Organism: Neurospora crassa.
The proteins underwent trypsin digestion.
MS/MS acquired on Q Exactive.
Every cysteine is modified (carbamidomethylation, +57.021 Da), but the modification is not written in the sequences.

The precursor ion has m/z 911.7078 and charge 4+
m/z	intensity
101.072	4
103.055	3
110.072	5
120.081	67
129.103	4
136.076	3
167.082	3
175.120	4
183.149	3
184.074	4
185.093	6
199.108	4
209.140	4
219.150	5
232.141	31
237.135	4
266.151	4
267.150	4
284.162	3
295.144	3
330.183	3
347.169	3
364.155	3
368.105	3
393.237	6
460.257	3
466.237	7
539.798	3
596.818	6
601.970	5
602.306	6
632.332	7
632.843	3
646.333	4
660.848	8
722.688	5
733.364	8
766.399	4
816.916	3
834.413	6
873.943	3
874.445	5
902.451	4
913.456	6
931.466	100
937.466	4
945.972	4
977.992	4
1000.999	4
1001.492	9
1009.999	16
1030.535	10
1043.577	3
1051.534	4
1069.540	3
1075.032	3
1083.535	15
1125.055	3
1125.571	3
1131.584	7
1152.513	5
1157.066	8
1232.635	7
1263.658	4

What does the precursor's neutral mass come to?
Subtract 1.00728 from the m/z and multiply the result by 4: 3642.802 Da.

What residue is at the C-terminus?
Arginine [R].

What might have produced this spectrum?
{"HVRPGLLSM[Oxidation]ANAGPNTNGSQFFVTTVPTSWLDGR": "confident, 99%"}

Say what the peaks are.
175.120: y1; 232.141: y2; 347.169: y3; 460.257: y4; 646.333: y5; 733.364: y6; 834.413: y7; 931.466: y8; 466.237: y8++; 1030.535: y9; 1131.584: y10; 1232.635: y11; 237.135: b2; 393.237: b3; 539.798: b10++; 596.818: b11++; 1263.658: b12; 632.332: b12++; 660.848: b13++; 766.399: b15++; 816.916: b16++; 873.943: b17++; 902.451: b18++; 601.970: b18+++; 945.972: b19++; 1009.999: b20++; 1083.535: b21++; 722.688: b21+++; 1157.066: b22++; 937.466: b27+++; 913.456: y8-H2O; 1000.999: b20-H2O++; 1001.492: b20-NH3++; 209.140: a2; 199.108: internal PT; 267.150: internal FF-CO; 295.144: internal FF; 101.072: imm Q; 110.072: imm H; 120.081: imm F; 602.306: b18+++ M+1; 874.445: b17++ M+1

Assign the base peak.
The peak at m/z 931.466 is the ion y8, which here means the last 8 residues (PTSWLDGR), charge 1+.

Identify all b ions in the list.
b2, b3, b10, b11, b12, b13, b15, b16, b17, b18, b19, b20, b21, b22 and b27.

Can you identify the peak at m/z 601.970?
The ion b18+++ gives the peak at m/z 601.970; it corresponds to the first 18 residues (HVRPGLLSMANAGPNTNG), charge 3+.